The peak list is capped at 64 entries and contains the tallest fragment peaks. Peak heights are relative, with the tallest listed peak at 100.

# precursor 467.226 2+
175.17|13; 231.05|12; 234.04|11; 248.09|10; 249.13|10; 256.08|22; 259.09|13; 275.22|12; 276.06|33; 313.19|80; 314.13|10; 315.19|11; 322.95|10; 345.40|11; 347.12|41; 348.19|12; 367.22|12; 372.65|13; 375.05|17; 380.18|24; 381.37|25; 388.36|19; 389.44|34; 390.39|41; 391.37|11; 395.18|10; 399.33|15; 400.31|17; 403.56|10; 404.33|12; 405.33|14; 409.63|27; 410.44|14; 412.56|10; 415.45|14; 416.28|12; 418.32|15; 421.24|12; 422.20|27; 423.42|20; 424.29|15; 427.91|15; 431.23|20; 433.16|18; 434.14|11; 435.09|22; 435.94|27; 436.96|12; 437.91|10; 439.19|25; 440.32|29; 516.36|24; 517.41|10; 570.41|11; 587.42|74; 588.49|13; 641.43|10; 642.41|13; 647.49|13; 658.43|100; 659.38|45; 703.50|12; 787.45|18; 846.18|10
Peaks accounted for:
ion	m/z
y2 +QK	275.22
y3 +L	388.36
y4 +Q	516.36
y5 +A	587.42
y6 +A	658.43
b2 +DC[Carbamidomethyl]	276.06
b3 +A	347.12
b7	787.45
y5-NH3	570.41
a2	248.09
y4 iso1	517.41
y5 iso1	588.49
Possible sequences:
1) DC[Carbamidomethyl]AAQLQK (99%)
Modifications: carbamidomethylation on C2
Theoretical neutral mass: 932.4386 Da
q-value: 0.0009
Taxon: Trypanosoma cruzi
Observed mass: 932.437 Da

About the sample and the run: The material is from Trypanosoma cruzi Dm28c. Sample details: strain: Dm28c; treatment: pull-down bait TceIF4AIII. Digestion of the proteins employed trypsin. The measurements were made on LTQ Orbitrap XL ETD. Fragment tolerance: 0.5 m/z.